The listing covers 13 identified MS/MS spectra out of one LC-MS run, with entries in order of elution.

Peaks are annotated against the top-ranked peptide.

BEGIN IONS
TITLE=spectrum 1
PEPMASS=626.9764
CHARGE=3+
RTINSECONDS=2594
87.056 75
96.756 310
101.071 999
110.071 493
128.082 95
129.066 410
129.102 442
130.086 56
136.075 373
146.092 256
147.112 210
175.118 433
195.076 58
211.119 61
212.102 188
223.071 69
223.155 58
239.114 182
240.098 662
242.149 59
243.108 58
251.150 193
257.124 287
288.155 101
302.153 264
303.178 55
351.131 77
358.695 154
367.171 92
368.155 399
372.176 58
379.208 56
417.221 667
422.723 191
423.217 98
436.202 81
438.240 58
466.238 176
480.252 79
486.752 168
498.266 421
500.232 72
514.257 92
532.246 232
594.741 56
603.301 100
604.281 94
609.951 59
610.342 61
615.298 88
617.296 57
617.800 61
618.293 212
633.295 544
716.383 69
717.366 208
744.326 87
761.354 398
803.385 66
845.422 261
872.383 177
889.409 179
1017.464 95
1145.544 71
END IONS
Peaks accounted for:
175.118 → y1
417.221 → y3
532.246 → y4
633.295 → y5
761.354 → y6
889.409 → y7
1017.464 → y8
257.124 → b2
744.326 → y6-NH3
372.176 → y6-H2O 2+
872.383 → y7-NH3
436.202 → y7-H2O 2+
500.232 → y8-H2O 2+
803.385 → y13-NH3 2+
239.114 → b2-H2O
240.098 → b2-NH3
367.171 → b3-H2O
368.155 → b3-NH3
466.238 → b4-H2O
603.301 → b5-H2O
604.281 → b5-NH3
302.153 → b5-H2O 2+
716.383 → b6-H2O
717.366 → b6-NH3
358.695 → b6-H2O 2+
845.422 → b7-NH3
422.723 → b7-H2O 2+
423.217 → b7-NH3 2+
486.752 → b8-H2O 2+
615.298 → b10-NH3 2+
101.071 → a1
223.155 → int(HL-CO)
242.149 → int(LQ)
243.108 → int(QN)
251.150 → int(HL)
379.208 → int(HLQ)
498.266 → int(LQQQ)
87.056 → imm. N
110.071 → imm. H
Interpretation: QQQVHLQQQQTDQNR, high
Precursor error: -1.0 ppm | Protein match: GYF domain-containing protein (TRIADDRAFT_57541, B3RZQ7) | Residues the ladder does not order: Q3-Q7, Q13-N14

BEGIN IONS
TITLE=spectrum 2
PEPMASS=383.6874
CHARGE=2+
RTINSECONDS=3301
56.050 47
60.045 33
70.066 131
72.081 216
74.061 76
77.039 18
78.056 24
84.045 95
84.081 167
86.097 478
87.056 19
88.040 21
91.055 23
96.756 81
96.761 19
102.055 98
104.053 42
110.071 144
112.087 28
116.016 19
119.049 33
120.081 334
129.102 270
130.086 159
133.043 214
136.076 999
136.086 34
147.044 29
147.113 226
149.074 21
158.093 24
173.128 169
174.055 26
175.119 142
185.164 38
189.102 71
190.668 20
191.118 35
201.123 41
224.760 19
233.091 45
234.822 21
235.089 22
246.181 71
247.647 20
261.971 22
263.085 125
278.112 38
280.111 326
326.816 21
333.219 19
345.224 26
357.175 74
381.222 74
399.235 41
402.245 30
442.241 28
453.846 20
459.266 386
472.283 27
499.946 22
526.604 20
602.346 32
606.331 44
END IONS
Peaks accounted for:
175.119 → y1
345.224 → y3
402.245 → y4
459.266 → y5
606.331 → y6
158.093 → y1-NH3
442.241 → y5-NH3
133.043 → a1
280.111 → a2
72.081 → imm. V
112.087 → imm. R-NH3
120.081 → imm. F
Interpretation: C[Carbamidomethyl]FGGVAR, high
Precursor error: +1.4 ppm | Residues the ladder does not order: V5-A6

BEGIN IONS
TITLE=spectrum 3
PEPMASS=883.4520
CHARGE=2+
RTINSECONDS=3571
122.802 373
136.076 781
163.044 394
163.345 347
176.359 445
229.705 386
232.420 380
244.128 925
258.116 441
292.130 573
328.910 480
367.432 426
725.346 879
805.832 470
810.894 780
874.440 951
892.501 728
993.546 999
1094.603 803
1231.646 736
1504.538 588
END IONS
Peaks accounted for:
892.501 → y10
993.546 → y11
1094.603 → y12
1231.646 → y13
244.128 → b3
725.346 → b15 2+
874.440 → p-H2O 2+
292.130 → int(YQ)
136.076 → imm. Y
Interpretation: SGVYQHTTGGPLGGHAVK, fairly high
Precursor error: -0.7 ppm | Protein match: Peptidase C1A papain C-terminal domain-containing protein (TRIADDRAFT_63119, B3S1Y3) | Residues the ladder does not order: S1-V3, Y4-Q5, G9-H15, A16-K18

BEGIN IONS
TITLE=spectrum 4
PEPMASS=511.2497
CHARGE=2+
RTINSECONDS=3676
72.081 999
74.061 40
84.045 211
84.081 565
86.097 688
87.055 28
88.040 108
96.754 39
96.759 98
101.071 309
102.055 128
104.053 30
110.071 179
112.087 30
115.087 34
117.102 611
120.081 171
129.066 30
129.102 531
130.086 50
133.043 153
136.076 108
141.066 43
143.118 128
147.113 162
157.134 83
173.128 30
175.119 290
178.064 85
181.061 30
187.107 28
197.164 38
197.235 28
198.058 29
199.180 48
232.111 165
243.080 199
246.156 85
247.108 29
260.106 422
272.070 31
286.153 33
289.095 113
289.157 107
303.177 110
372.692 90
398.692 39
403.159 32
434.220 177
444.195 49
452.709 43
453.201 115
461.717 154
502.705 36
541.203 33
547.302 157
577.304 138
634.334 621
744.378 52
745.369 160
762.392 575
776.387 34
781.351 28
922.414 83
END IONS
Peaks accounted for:
175.119 → y1
303.177 → y2
434.220 → y3
547.302 → y4
634.334 → y5
762.392 → y6
922.414 → y7
461.717 → y7 2+
260.106 → b2
286.153 → y2-NH3
744.378 → y6-H2O
745.369 → y6-NH3
372.692 → y6-H2O 2+
452.709 → y7-H2O 2+
453.201 → y7-NH3 2+
232.111 → a2
289.095 → int(C[Carbamidomethyl]Q)
72.081 → imm. V
84.045 → imm. Q-NH3
86.097 → imm. L/I
101.071 → imm. Q
104.053 → imm. M
112.087 → imm. R-NH3
133.043 → imm. C(cam)
Interpretation: VC[Carbamidomethyl]QSLMQR, high
Precursor error: +0.4 ppm | Protein match: Ubiquitin carboxyl-terminal hydrolase (TRIADDRAFT_56125, B3RX91) | Residues the ladder does not order: none

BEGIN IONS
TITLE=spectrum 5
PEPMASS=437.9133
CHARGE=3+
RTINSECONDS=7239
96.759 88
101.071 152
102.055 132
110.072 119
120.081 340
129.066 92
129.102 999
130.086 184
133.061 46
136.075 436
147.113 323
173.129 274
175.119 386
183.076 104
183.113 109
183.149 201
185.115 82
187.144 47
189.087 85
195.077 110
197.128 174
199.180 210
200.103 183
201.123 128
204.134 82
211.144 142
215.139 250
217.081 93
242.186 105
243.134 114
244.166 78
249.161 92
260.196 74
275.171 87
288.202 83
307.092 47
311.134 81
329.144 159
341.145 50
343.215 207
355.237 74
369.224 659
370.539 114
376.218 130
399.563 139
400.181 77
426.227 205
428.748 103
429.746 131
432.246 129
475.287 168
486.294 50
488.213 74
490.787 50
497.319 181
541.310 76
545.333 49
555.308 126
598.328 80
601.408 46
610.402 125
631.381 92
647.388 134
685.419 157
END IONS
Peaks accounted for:
147.113 → y1
204.134 → y2
275.171 → y3
376.218 → y4
475.287 → y5
685.419 → y7
343.215 → y7 2+
200.103 → b2
329.144 → b3
400.181 → b4
129.102 → y1-H2O
130.086 → y1-NH3
183.076 → b2-NH3
311.134 → b3-H2O
101.071 → imm. Q
102.055 → imm. E
Interpretation: AQEAQVPIVTAGK, high
Precursor error: -1.0 ppm | Protein match: FERM domain-containing protein (TRIADDRAFT_19795, B3RHY4) | Residues the ladder does not order: A1-Q2, Q5-V6, P7-I8

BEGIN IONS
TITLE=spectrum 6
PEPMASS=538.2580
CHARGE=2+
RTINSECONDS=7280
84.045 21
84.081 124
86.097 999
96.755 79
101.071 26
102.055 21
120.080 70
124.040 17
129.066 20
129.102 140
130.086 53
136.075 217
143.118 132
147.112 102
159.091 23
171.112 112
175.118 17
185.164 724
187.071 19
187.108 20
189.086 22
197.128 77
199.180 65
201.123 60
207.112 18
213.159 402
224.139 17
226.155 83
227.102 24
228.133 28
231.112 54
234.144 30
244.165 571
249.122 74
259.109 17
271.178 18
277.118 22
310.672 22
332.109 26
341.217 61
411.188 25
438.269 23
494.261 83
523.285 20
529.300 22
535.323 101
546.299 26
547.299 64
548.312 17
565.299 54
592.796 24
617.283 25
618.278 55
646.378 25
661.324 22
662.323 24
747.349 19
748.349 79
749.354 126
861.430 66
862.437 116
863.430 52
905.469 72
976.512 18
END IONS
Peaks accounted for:
147.112 → y1
234.144 → y2
494.261 → y4
565.299 → y5
277.118 → b2
129.102 → y1-H2O
130.086 → y1-NH3
259.109 → b2-H2O
102.055 → a1
249.122 → a2
84.045 → imm. E-H2O
84.081 → imm. K-NH3
120.080 → imm. F
136.075 → imm. Y
Interpretation: EFAYAPYSK, fairly high
Precursor error: -0.7 ppm | Protein match: Cytidine deaminase (TRIADDRAFT_27098, B3RZD2) | Residues the ladder does not order: E1-F2, A3-Y4, P6-Y7

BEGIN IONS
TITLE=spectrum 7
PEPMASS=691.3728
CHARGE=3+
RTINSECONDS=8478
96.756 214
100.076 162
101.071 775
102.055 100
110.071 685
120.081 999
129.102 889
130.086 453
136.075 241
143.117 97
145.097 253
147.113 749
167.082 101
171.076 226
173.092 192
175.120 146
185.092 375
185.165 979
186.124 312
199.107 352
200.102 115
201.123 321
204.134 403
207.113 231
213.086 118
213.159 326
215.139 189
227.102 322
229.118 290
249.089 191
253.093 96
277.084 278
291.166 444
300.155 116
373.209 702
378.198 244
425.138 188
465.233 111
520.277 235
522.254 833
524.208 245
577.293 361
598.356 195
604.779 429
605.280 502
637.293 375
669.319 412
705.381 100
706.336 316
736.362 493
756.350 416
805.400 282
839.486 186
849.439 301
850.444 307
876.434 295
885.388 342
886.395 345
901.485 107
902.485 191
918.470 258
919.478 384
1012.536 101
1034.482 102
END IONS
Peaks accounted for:
147.113 → y1
577.293 → y6
706.336 → y7
805.400 → y8
876.434 → y9
598.356 → b5
839.486 → b7
129.102 → y1-H2O
130.086 → y1-NH3
201.123 → y2-NH3
465.233 → y10-H2O 2+
291.166 → b5-NH3 2+
919.478 → b18-NH3 2+
300.155 → int(AVE)
101.071 → imm. Q
102.055 → imm. E
Interpretation: KNLLELQAQSAAVESSGQAK, fairly high
Precursor error: +2.7 ppm | Protein match: Major vault protein (TRIADDRAFT_64160, B3S4E2) | Residues the ladder does not order: K1-E5, L6-Q7, A8-A11, S15-A19
Apparently also in the isolation window: IVDGHDVISTM[Oxidation]ESFGSSSGK/3 at m/z 690.32, with y2 204.134, b2 213.159, y4 378.198, y6 522.254, b6 637.293, y7 669.319, b7 736.362, y8 756.350, b8 849.439, y9 885.388

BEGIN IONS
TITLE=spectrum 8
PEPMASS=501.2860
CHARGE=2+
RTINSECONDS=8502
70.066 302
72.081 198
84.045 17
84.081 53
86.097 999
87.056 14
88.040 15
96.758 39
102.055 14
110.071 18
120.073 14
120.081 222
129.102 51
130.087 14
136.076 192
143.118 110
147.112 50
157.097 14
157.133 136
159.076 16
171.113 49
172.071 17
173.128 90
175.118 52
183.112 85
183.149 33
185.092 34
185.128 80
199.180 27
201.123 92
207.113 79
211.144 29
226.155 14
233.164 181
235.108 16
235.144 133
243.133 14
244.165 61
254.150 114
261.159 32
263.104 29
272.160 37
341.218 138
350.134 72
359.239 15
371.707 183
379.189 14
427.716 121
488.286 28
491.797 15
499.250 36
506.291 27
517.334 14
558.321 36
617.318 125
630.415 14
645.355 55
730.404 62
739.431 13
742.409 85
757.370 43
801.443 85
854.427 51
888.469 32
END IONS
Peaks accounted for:
175.118 → y1
359.239 → y3
488.286 → y4
617.318 → y5
730.404 → y6
801.443 → y7
888.469 → y8
201.123 → b2
272.160 → b3
183.112 → b2-H2O
254.150 → b3-H2O
173.128 → a2
244.165 → a3
84.045 → imm. E-H2O
86.097 → imm. L/I
102.055 → imm. E
Interpretation: LSAIEEIAR, high
Precursor error: +2.1 ppm | Protein match: Staphylococcal nuclease domain-containing protein 1 (TRIADDRAFT_49990, B3RRQ5) | Residues the ladder does not order: I7-A8

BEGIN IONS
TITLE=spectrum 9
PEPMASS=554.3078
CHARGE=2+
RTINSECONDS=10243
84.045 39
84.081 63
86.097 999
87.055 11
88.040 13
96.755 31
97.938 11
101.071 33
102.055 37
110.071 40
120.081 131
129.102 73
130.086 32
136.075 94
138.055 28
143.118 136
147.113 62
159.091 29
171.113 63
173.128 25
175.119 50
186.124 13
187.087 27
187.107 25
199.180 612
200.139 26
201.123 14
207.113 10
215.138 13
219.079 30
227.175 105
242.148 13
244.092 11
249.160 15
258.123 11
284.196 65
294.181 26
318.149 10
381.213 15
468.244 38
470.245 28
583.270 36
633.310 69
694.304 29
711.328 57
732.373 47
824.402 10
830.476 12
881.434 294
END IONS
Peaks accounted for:
147.113 → y1
294.181 → y2
381.213 → y3
468.244 → y4
583.270 → y5
711.328 → y6
881.434 → y8
227.175 → b2
284.196 → b3
129.102 → y1-H2O
130.086 → y1-NH3
694.304 → y6-NH3
199.180 → a2
143.118 → int(IG-CO)
171.113 → int(IG)
242.148 → int(LQ)
244.092 → int(QD)
84.045 → imm. Q-NH3
84.081 → imm. K-NH3
86.097 → imm. L/I
88.040 → imm. D
101.071 → imm. Q
120.081 → imm. F
Interpretation: LIGLQDSSFK, high
Precursor error: +3.5 ppm | Protein match: Dolichyl-diphosphooligosaccharide--protein glycosyltransferase subunit 2 (TRIADDRAFT_64329, B3SAA0) | Residues the ladder does not order: none

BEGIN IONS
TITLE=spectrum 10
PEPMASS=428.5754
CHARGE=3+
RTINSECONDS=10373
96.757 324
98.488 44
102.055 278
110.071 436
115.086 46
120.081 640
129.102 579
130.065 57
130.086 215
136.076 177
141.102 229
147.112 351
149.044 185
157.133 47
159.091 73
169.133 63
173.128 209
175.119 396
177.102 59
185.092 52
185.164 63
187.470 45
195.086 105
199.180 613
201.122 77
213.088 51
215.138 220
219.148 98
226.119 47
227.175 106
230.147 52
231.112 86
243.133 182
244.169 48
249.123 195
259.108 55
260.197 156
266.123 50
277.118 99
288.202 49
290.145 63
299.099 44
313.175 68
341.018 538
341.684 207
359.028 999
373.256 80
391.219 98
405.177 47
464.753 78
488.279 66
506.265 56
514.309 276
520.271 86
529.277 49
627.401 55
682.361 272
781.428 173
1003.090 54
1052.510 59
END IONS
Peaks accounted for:
175.119 → y1
373.256 → y3
488.279 → y4
313.175 → y5 2+
682.361 → y6
341.684 → y6 2+
781.428 → y7
391.219 → y7 2+
464.753 → y8 2+
529.277 → y9 2+
227.175 → b2
520.271 → y9-H2O 2+
199.180 → a2
102.055 → imm. E
110.071 → imm. H
120.081 → imm. F
Interpretation: LLEFVGHDVVR, high
Precursor error: +0.8 ppm | Protein match: Arginine--tRNA ligase, cytoplasmic (TRIADDRAFT_56467, B3RY80) | Residues the ladder does not order: none

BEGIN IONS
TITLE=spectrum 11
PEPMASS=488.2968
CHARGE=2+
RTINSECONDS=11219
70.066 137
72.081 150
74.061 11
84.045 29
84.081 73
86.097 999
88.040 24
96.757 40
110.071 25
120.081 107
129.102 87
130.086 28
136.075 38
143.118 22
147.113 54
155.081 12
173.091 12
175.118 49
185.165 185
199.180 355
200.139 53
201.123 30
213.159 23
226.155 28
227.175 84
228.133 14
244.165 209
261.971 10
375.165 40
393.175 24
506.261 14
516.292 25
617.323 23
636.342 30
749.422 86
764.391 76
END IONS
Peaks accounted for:
147.113 → y1
244.165 → y2
749.422 → y7
227.175 → b2
129.102 → y1-H2O
130.086 → y1-NH3
226.155 → y2-H2O
199.180 → a2
201.123 → int(LS)
393.175 → int(SASF)
70.066 → imm. P
84.081 → imm. K-NH3
86.097 → imm. L/I
120.081 → imm. F
Interpretation: LLSASFIPK, fairly high
Precursor error: -1.0 ppm | Protein match: Apoptosis inhibitor 5 (TRIADDRAFT_62351, B3SDJ2) | Residues the ladder does not order: S3-I7

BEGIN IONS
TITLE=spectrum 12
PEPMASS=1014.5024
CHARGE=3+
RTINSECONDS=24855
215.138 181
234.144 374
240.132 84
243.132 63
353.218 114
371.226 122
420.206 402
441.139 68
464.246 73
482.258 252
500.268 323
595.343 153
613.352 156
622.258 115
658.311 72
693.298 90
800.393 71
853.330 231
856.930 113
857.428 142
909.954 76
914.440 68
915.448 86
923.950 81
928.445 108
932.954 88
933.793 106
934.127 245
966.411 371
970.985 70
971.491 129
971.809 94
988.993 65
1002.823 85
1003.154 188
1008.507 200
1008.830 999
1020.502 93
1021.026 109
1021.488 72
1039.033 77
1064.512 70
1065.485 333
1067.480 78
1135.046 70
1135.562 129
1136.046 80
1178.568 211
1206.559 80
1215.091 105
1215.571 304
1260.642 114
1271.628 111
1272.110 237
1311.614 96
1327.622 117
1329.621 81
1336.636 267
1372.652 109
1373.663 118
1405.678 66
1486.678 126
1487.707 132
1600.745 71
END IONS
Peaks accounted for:
234.144 → y2
420.206 → y4
622.258 → y6
693.298 → y7
853.330 → y8
966.411 → y9
1065.485 → y10
1178.568 → y11
658.311 → y12 2+
1372.652 → y13
1486.678 → y14
800.393 → y15 2+
856.930 → y16 2+
914.440 → y17 2+
970.985 → y18 2+
1020.502 → y19 2+
1135.046 → y21 2+
1271.628 → y23 2+
933.793 → y25 3+
243.132 → b2
371.226 → b3
500.268 → b4
613.352 → b5
1329.621 → b11
988.993 → b17 2+
1206.559 → y22-NH3 2+
1327.622 → y24-NH3 2+
353.218 → b3-H2O
482.258 → b4-H2O
595.343 → b5-H2O
1311.614 → b11-H2O
923.950 → b16-NH3 2+
215.138 → a2
1008.507 → p-H2O 3+
1008.830 → p-NH3 3+
857.428 → y16 2+ M+1
934.127 → y25 3+ M+1
971.491 → y18 2+ M+1
1373.663 → y13 M+1
Interpretation: ELKEIC[Carbamidomethyl]NDVLDLLNGHLVLC[Carbamidomethyl]ASDGESK, high
Precursor error: +0.3 ppm | Protein match: 14-3-3 protein epsilon (TRIADDRAFT_63383, B3S6H3) | Residues the ladder does not order: E1-L2, N7-D8, S22-D23, G24-E25, S26-K27

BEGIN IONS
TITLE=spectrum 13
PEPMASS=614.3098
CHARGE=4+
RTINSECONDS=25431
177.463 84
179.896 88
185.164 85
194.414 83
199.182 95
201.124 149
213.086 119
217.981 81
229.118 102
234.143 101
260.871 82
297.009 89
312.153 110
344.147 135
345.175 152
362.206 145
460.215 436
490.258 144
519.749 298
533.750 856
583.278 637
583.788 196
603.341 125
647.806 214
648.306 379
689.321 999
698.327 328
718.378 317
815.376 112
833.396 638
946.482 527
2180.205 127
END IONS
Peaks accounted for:
234.143 → y2
362.206 → y3
490.258 → y4
603.341 → y5
718.378 → y6
833.396 → y7
946.482 → y8
460.215 → b8 2+
533.750 → b9 2+
583.278 → b10 2+
647.806 → b11 2+
698.327 → b12 2+
345.175 → y3-NH3
815.376 → y7-H2O
689.321 → b12-H2O 2+
201.124 → int(LS)
229.118 → int(VE)
344.147 → int(LDD)
Interpretation: HLSDHLSEFVETILDDLQQSK, high
Precursor error: +1.1 ppm | Protein match: U5 small nuclear ribonucleoprotein 200 kDa helicase (TRIADDRAFT_51100, B3SBW2) | Residues the ladder does not order: H1-E8, S20-K21

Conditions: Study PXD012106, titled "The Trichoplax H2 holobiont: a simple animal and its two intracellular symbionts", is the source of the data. Sample: Trichoplax sp. H2. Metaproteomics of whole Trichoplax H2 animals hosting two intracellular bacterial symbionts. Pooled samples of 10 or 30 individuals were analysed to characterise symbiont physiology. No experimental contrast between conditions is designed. Protease used: trypsin. Instrument: Q Exactive (fragmentation by HCD).